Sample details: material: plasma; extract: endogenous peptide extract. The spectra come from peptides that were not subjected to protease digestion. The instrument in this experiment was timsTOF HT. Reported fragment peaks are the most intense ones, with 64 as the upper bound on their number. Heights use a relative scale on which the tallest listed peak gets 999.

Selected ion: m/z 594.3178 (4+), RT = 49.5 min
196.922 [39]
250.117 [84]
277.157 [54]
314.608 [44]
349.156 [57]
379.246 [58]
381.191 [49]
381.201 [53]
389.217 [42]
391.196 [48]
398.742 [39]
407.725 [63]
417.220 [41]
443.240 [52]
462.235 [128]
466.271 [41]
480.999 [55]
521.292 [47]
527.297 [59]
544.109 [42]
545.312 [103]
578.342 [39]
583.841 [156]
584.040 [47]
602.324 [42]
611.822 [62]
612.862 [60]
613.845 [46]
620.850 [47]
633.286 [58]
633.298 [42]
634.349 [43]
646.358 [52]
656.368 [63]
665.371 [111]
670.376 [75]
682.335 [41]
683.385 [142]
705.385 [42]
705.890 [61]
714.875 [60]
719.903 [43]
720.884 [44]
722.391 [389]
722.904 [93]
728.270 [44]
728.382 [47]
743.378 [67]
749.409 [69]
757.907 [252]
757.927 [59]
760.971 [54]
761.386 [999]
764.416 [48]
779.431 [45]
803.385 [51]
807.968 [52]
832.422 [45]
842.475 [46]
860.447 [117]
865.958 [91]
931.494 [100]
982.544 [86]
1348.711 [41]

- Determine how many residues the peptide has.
  It contains 21 residues.

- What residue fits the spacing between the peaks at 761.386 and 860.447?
  Observed 99.061, residue mass 99.068, matched to valine (V).

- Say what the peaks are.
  {"277.157": "YL internal", "379.246": "KHI internal", "381.191": "b(7)^2+", "391.196": "NYL internal", "398.742": "y(7)^2+", "462.235": "ANYL internal", "527.297": "y(9)^2+", "545.312": "b(5)", "583.841": "y(10)^2+", "633.286": "PGVYTD internal", "646.358": "b(6)", "656.368": "y(11)-H2O^2+", "665.371": "y(11)^2+", "683.385": "y(6)", "722.391": "y(12)^2+", "743.378": "b(7)-H2O", "749.409": "y(13)-NH3^2+", "757.907": "y(13)^2+", "761.386": "b(7)", "779.431": "y(7)-NH3", "860.447": "b(8)", "931.494": "b(9)", "982.544": "y(8)"}

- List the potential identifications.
  KPGVYTDVANYLAWIQKHIAS
Posterior probability: 99%

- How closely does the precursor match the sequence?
  The computed m/z is 594.3193; the error is therefore -2.5 ppm.

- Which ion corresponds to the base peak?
  The peak at m/z 761.386 comes from b(7), that is, the first 7 residues (KPGVYTD), charge 1+.

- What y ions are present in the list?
  y6, y7, y8, y9, y10, y11, y12 and y13.